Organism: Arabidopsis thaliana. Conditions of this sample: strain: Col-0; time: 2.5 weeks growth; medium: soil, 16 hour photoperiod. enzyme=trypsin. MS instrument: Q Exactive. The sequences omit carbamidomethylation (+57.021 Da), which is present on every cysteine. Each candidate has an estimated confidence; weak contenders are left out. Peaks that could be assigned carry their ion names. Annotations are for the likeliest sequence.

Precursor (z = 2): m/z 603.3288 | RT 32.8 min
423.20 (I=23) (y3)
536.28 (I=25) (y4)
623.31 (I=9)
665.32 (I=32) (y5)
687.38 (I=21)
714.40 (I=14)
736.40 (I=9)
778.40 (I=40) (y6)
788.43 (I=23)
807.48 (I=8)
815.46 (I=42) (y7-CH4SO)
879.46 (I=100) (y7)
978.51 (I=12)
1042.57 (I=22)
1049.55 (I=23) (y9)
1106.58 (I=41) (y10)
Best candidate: VGGITLEIM(ox)EK [0.99]
Modifications: oxidation on M9 | Chemical formula: C52H92N12O18S | Monoisotopic mass: 1204.6373 Da | Mass error: +4.7 ppm | Share of listed intensity explained: 74% | Backbone bonds with an ion: 7 of 10 | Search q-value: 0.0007 | Observed mass: 1204.643 Da | Order taken from the database: G3-I4, M9-K11